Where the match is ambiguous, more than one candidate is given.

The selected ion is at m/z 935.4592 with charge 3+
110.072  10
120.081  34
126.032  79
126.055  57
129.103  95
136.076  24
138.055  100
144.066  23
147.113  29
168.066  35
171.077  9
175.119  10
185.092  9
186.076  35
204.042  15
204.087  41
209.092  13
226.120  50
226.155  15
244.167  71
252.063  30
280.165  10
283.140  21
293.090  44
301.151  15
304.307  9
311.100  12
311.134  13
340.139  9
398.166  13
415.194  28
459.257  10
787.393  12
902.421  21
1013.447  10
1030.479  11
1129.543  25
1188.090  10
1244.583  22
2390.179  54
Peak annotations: -
Proposed peptide: unassigned
Observed mass: 2803.356 Da

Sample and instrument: Derived from Exaiptasia diaphana. Conditions of this sample: material: whole anemones; extract: TiO2 phosphopeptide enrichment after high pH fractionation. Peptides were generated by digestion with trypsin. Peaks come from MaxQuant's processed lists, in which most multiply charged fragments are given as 1+.